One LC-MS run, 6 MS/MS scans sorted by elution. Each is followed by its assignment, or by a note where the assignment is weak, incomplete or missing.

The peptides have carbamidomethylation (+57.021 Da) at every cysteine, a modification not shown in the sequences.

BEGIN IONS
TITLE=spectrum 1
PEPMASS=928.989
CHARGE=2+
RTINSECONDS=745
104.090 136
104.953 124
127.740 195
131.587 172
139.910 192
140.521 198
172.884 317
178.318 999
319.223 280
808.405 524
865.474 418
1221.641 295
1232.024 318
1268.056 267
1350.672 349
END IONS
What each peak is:
* 808.405 = b7
* 865.474 = y8
* 1221.641 = y12
* 1350.672 = y13
Match: KIHQEGDALPGHSKPSR, probability 0.90
Calculated mass: 1855.9653 Da; Bonds covered: 4 of 16

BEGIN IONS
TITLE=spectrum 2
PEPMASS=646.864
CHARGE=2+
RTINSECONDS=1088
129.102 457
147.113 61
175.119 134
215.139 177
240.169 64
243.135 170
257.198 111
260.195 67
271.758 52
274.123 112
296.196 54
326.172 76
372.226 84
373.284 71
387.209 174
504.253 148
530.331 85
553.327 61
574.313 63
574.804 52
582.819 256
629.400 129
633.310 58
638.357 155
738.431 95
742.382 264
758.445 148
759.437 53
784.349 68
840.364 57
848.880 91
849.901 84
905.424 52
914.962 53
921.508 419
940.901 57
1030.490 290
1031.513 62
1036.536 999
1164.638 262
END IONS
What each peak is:
* 175.119 = y1
* 215.139 = internal EL-CO
* 240.169 = b2-NH3
* 243.135 = internal EL
* 257.198 = b2
* 372.226 = b3
* 530.331 = y4
* 582.819 = y9++
* 629.400 = y5
* 638.357 = precursor-NH3++
* 758.445 = y6
* 921.508 = y7
* 1036.536 = y8
* 1164.638 = y9
Match: KKDYEVELLR, probability 0.99
Calculated mass: 1291.7136 Da; Bonds covered: 7 of 9

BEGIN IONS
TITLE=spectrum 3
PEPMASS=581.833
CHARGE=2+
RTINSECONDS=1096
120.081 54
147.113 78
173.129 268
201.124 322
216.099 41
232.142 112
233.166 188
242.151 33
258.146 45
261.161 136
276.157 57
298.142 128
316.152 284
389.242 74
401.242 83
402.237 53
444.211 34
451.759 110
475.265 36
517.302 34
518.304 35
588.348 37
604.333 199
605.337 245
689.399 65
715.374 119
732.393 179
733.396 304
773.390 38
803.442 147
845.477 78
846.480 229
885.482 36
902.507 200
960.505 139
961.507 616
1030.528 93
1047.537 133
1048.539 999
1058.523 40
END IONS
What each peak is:
* 120.081 = imm. F
* 232.142 = y2
* 233.166 = a2
* 261.161 = b2
* 451.759 = y8++
* 475.265 = y4
* 588.348 = y5
* 689.399 = y6
* 803.442 = y7
* 885.482 = y8-NH3
* 902.507 = y8
Match: FIVNTLKDGR, probability 0.99
Calculated mass: 1161.6506 Da; Bonds covered: 6 of 9
Likely interfering peptide: ISDIQSQLEK (2+, m/z 580.81): y1 147.113, b2 201.124, y2 276.157, b3 316.152, y3 389.242, y4 517.302, y5 604.333, y6 732.393, y7 845.477, y8 960.505, y9 1047.537

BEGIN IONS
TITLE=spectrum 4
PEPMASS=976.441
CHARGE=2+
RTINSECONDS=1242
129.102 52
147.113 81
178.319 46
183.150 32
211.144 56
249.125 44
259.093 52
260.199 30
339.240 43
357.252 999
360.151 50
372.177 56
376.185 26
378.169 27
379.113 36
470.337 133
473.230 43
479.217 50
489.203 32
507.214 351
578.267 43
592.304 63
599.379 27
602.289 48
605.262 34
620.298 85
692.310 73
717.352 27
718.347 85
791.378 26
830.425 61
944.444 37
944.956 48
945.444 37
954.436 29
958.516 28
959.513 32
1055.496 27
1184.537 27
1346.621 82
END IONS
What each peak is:
* 129.102 = y1-H2O
* 147.113 = y1
* 372.177 = b3-CH4SO
* 376.185 = y3
* 379.113 = internal CM(ox)A
* 479.217 = a4
* 489.203 = b4-H2O
* 507.214 = b4
* 578.267 = y5
* 692.310 = y6
* 791.378 = y7
* 944.444 = precursor-CH4SO++
* 954.436 = y8
* 1055.496 = y9
* 1346.621 = y11
Match: KCM(ox)AVYQTYVNAMNDK, probability 0.99
Calculated mass: 1950.8638 Da; Bonds covered: 9 of 15

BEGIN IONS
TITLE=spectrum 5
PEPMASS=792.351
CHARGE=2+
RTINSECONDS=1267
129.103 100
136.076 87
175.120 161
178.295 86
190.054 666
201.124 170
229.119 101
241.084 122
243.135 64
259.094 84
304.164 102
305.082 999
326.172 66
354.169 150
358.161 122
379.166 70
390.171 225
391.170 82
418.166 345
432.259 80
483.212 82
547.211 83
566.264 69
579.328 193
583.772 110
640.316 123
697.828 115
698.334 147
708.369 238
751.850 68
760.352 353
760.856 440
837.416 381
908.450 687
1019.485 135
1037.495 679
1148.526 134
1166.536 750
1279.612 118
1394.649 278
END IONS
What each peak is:
* 175.120 = y1
* 190.054 = b1
* 201.124 = internal DL-CO
* 229.119 = internal DL
* 241.084 = b2-CH4SO
* 243.135 = internal LE
* 259.094 = internal EE
* 304.164 = y2
* 305.082 = b2
* 354.169 = b3-CH4SO
* 358.161 = internal DLE
* 390.171 = a3
* 418.166 = b3
* 432.259 = y3
* 483.212 = b4-CH4SO
* 547.211 = b4
* 579.328 = y4
* 583.772 = y9++
* 640.316 = y10++
* 697.828 = y11++
* 698.334 = y11++ 13C
* 708.369 = y5
* 760.352 = precursor-CH4SO++
* 760.856 = precursor-CH4SO++ 13C
* 837.416 = y6
* 908.450 = y7
* 1019.485 = y8-H2O
* 1037.495 = y8
* 1148.526 = y9-H2O
* 1166.536 = y9
* 1279.612 = y10
* 1394.649 = y11
Match: (ac)-M(ox)DLEEAEEFKER, probability 0.99
Calculated mass: 1582.6821 Da; Bonds covered: 11 of 11

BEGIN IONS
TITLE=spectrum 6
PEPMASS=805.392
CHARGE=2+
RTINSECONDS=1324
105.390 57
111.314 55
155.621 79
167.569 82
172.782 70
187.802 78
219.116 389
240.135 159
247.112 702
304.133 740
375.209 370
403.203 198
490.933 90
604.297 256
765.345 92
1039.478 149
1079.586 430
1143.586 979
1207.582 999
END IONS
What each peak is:
* 304.133 = b3
* 375.209 = a4
* 403.203 = b4
* 604.297 = y11++
* 1207.582 = y11
Match: MATVNTDATDKDISK, probability 0.60

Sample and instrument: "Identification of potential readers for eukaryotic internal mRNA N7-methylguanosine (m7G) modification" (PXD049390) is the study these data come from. The sample analysed here came from Homo sapiens. Digestion: trypsin. The experiment used Orbitrap Fusion Lumos as its mass spectrometer.